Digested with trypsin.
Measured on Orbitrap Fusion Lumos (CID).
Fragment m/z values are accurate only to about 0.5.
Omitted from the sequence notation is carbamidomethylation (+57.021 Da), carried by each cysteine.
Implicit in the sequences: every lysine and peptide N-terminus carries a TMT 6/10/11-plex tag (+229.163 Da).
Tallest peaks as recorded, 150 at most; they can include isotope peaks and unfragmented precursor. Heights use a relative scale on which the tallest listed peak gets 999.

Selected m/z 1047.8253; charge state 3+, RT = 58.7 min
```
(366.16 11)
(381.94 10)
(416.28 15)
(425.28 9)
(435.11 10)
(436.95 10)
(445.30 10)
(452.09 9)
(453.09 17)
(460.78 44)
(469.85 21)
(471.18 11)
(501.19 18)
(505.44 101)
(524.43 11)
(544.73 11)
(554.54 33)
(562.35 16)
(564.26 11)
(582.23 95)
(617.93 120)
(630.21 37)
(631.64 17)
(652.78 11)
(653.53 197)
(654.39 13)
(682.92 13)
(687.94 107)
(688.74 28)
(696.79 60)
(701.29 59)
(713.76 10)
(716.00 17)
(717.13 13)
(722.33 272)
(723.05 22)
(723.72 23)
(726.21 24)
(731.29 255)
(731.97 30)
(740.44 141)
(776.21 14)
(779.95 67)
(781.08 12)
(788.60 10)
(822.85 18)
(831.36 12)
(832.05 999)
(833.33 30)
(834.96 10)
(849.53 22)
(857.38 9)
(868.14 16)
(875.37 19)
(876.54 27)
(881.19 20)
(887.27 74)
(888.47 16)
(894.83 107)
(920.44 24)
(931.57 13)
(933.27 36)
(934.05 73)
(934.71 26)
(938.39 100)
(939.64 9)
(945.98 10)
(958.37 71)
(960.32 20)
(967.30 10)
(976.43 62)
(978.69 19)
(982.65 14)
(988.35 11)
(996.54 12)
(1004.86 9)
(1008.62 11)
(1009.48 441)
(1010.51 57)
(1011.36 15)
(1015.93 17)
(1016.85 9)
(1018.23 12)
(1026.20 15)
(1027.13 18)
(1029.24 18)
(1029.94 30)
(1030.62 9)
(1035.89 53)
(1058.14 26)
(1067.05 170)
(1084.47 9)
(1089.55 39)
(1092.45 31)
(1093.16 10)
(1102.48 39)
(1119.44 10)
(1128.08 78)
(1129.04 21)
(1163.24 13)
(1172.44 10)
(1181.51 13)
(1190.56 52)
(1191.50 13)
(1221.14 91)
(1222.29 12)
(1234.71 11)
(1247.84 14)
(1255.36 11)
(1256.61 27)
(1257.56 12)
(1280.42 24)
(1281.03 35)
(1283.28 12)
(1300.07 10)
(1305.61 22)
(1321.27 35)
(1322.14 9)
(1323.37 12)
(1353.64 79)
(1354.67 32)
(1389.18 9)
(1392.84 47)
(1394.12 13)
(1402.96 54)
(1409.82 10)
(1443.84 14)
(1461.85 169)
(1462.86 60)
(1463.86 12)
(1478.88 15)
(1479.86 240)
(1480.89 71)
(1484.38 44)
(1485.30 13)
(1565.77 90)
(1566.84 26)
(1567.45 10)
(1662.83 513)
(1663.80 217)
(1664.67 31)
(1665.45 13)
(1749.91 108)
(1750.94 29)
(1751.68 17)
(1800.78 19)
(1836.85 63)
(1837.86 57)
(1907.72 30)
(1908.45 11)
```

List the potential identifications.
QSHPTSAAPQASSPPDYTMAWAEYYR (prob. 99%)

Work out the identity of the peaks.
y4 (630.21) | y5 (701.29) | y6 (887.27) | y7 (958.37) | y9 (1190.56) | y10 (1353.64) | y12 (1565.77) | y13 (1662.83) | y13++ (832.05) | y14 (1749.91) | y15 (1836.85) | y16 (1907.72) | y18++ (1067.05) | y19++ (1102.48) | b3 (582.23) | b7 (938.39) | b7++ (469.85) | b8 (1009.48) | b8++ (505.44) | b10++ (617.93) | b11 (1305.61) | b11++ (653.53) | b13 (1479.86) | b13++ (740.44) | b16++ (894.83) | b17++ (976.43) | b19++ (1092.45) | b20++ (1128.08) | b21++ (1221.14) | b22++ (1256.61) | b23++ (1321.27) | b24++ (1402.96) | b25++ (1484.38) | b6-H2O (849.53) | b7-H2O (920.44) | b12-H2O++ (687.94) | b13-H2O (1461.85) | b13-H2O++ (731.29) | b14-H2O++ (779.95) | b8 M+1 (1010.51) | y9 M+1 (1191.50) | y10 M+1 (1354.67) | b13-H2O M+1 (1462.86) | b13 M+1 (1480.89) | y12 M+1 (1566.84) | y13 M+1 (1663.80) | y14 M+1 (1750.94) | y15 M+1 (1837.86)

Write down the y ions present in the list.
y4, y5, y6, y7, y9, y10, y12, y13, y14, y15, y16, y18 and y19.

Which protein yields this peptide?
Far upstream element (FUSE) binding protein 3 (Fubp3, Q3TIX6), residues 524 to 549.